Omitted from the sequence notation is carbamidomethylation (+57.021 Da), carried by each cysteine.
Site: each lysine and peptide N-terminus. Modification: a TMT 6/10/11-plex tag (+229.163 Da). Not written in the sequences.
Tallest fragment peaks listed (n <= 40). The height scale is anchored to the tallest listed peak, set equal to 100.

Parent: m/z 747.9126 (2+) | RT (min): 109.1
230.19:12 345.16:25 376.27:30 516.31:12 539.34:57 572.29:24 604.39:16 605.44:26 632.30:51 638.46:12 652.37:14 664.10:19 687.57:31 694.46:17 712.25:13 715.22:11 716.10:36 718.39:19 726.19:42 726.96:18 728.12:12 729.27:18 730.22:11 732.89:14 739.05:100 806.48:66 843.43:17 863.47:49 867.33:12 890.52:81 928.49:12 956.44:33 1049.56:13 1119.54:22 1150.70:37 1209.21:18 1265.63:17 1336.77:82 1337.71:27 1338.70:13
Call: DTGENPIYK (0.98)
PTMs: only the fixed ones | Elemental formula: C61[13C]8H109N13[15N]2O21 | Monoisotopic mass: 1493.8132 Da | Share of listed intensity explained: 46% | Cleavages seen: 6 of 8 | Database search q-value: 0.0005 | Protein's organism: Rattus norvegicus | Measured neutral mass: 1493.811 Da | Specificity: one end was not made by the enzyme | Order not fixed by the main ion series: G3-E4, N5-P6
Fragment ions:
230.19 12 none
345.16 25 b(1)
376.27 30 y(1)
516.31 12 y(7)-H2O(2+)
539.34 57 y(2)
572.29 24 none
604.39 16 none
605.44 26 none
632.30 51 b(4)
638.46 12 none
652.37 14 y(3)
664.10 19 none
687.57 31 none
694.46 17 none
712.25 13 none
715.22 11 none
716.10 36 none
718.39 19 a(5)
726.19 42 none
726.96 18 none
728.12 12 none
729.27 18 b(5)-NH3
730.22 11 b(5)-NH3 isotope
732.89 14 none
739.05 100 p-H2O(2+)
806.48 66 none
843.43 17 b(6)
863.47 49 y(5)
867.33 12 none
890.52 81 none
928.49 12 a(7)
956.44 33 b(7)
1049.56 13 y(7)
1119.54 22 b(8)
1150.70 37 y(8)
1209.21 18 none
1265.63 17 none
1336.77 82 none
1337.71 27 none
1338.70 13 none

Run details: Sample from Rattus norvegicus. Conditions of this sample: strain: Han Wistar (RjHan:WI); time: 12 weeks on diet; diet: CDAA and CSAA animals mixed in one TMT plex. Digestion: trypsin. Tandem mass spectra were obtained on Orbitrap Fusion Lumos by means of CID fragmentation. Fragments were measured at unit resolution, so match them within 0.5 m/z.